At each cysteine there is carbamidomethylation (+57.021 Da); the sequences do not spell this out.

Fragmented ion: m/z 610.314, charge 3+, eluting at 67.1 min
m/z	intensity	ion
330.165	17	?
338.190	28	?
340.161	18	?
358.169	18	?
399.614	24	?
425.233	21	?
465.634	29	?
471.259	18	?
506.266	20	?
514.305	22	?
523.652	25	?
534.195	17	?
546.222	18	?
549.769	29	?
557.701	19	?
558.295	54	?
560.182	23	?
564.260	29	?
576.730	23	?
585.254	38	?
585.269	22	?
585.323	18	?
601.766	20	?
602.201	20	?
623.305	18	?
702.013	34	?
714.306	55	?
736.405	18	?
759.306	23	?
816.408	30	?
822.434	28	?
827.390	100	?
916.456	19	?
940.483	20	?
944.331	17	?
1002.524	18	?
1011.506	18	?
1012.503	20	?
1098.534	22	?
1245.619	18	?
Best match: no peptide assigned
Neutral mass: 1827.920 Da

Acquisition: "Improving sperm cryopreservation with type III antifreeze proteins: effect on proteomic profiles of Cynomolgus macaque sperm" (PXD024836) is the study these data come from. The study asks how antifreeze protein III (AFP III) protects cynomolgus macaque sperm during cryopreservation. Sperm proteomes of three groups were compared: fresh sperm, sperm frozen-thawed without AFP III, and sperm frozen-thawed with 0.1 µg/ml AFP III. Cleaved with trypsin. The data come from timsTOF Pro.